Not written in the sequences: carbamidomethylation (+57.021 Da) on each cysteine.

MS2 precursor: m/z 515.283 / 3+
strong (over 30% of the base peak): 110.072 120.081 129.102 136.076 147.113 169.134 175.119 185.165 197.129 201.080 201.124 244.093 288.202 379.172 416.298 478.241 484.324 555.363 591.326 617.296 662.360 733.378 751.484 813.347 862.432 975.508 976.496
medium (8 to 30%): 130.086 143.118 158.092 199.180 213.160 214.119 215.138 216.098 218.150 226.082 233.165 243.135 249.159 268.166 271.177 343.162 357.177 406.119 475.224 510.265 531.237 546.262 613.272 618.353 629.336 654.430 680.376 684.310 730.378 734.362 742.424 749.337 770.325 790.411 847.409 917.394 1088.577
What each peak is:
y1-H2O	129.102
y1-NH3	130.086
y1	147.113
a2	185.165
b2	213.160
VNE internal	343.162
NEI internal	357.177
y3	416.298
y5	618.353
y6	733.378
y7	862.432
y8	975.508
y9	1088.577
Plausible peptides:
  IVNEILEDSDLRK (prob. 0.99)
PTMs: none | Chemical formula: C66H114N18O24 | Calculated mass: 1542.8253 Da | Intensity explained: 25%

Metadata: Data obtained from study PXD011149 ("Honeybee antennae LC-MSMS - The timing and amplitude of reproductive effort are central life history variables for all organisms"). organism=Apis mellifera. The study asks why honey bees selected for royal jelly production raise far more queens, focusing on sensory differences in nurse bees. Antennal proteomes of nurse bees from unselected Italian bees and royal jelly bees (3 colonies each) were compared by label-free quantification. Nurse bee antennae homogenized in liquid nitrogen, urea/thiourea/CHAPS lysis, trypsin digestion, high pH reversed-phase fractionation into 7 fractions; nano-LC-MS/MS on Q Exactive HF with EASY-nLC 1200; label-free quantification in PEAKS. Enzyme: trypsin.